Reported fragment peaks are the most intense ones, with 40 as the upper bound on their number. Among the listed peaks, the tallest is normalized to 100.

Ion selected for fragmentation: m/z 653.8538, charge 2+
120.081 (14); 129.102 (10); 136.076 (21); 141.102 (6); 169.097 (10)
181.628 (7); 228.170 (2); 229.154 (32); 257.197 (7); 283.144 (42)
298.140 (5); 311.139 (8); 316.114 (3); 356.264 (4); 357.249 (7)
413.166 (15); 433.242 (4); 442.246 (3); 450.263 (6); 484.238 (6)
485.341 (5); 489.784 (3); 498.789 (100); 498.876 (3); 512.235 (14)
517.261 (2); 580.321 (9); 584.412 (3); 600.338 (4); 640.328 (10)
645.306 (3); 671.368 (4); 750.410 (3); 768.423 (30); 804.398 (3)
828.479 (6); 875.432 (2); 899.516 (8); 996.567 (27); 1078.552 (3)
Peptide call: FYPAEDVKKPL (99%)
PTMs: none
Precursor mass error: -2.9 ppm
Bonds covered: 8 of 10
Neutral mass: 1305.693 Da
Specificity: one end was not made by the enzyme
Peak assignments:
120.081 (14) "immonium F"; 129.102 (10) "?"; 136.076 (21) "immonium Y"; 141.102 (6) "int PA-CO"; 169.097 (10) "int PA"
181.628 (7) "?"; 228.170 (2) "int VK"; 229.154 (32) "y2"; 257.197 (7) "int KK"; 283.144 (42) "a2"
298.140 (5) "int PAE"; 311.139 (8) "b2"; 316.114 (3) "int AED"; 356.264 (4) "int VKK"; 357.249 (7) "y3"
413.166 (15) "int PAED"; 433.242 (4) "?"; 442.246 (3) "?"; 450.263 (6) "y8(2+)"; 484.238 (6) "?"
485.341 (5) "y4"; 489.784 (3) "y9-H2O(2+)"; 498.789 (100) "y9(2+)"; 498.876 (3) "?"; 512.235 (14) "int PAEDV"
517.261 (2) "?"; 580.321 (9) "y10(2+)"; 584.412 (3) "y5"; 600.338 (4) "?"; 640.328 (10) "int PAEDVK"
645.306 (3) "?"; 671.368 (4) "?"; 750.410 (3) "?"; 768.423 (30) "?"; 804.398 (3) "?"
828.479 (6) "y7"; 875.432 (2) "?"; 899.516 (8) "y8"; 996.567 (27) "y9"; 1078.552 (3) "b9"

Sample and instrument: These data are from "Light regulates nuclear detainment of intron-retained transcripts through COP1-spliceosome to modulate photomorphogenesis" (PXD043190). Species of origin: Arabidopsis thaliana. Sample details: genotype: DCS1 overexpression (YFP tag); treatment: immunoprecipitation bait DCS1 (YFP tag). The enzyme used for digestion was trypsin. Spectra were acquired by HCD fragmentation; the instrument was Orbitrap Fusion.